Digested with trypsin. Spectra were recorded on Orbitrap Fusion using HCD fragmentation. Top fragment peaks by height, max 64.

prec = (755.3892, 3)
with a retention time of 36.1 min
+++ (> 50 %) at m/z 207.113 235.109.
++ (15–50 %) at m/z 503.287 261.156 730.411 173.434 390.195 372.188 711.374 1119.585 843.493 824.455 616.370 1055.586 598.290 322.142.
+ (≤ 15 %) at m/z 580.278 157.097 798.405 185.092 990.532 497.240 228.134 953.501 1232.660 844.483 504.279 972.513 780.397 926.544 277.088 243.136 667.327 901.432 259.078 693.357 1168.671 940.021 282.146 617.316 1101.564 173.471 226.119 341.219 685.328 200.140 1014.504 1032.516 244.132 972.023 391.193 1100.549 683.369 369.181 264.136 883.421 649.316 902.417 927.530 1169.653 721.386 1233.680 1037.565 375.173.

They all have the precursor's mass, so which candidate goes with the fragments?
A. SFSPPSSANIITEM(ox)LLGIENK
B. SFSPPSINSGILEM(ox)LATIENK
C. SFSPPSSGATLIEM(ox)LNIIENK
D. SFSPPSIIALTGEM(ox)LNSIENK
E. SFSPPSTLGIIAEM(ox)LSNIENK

SFSPPSSGATLIEM(ox)LNIIENK (C). Matching the b and y ions to the spectrum gives 7 for A, 6 for B, 13 for C, 6 for D and 7 for E.

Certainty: 0.99
Interpreted peaks: int(SP-CO) = 157.097 | int(SP) = 185.092 | int(LN-CO) = 200.140 | a2 = 207.113 | int(LN) = 228.134 | b2 = 235.109 | y4-H2O++ = 243.136 | y2-NH3 = 244.132 | int(EM(ox)-H2O) = 259.078 | y2 = 261.156 | int(SPP-H2O) = 264.136 | int(EM(ox)) = 277.088 | int(SPP) = 282.146 | b3 = 322.142 | int(LNI) = 341.219 | int(SPPS) = 369.181 | y3-H2O = 372.188 | int(M(ox)LN) = 375.173 | y3 = 390.195 | int(PPSSGA) = 497.240 | y4 = 503.287 | y5 = 616.370 | y6 = 730.411 | y7 = 843.493 | y18-CH4SO++ = 940.021 | y18++ = 972.023 | y8-H2O = 972.513 | y8 = 990.532 | b11-H2O = 1014.504 | b11 = 1032.516 | y9-H2O = 1101.564 | y9 = 1119.585 | y10 = 1232.660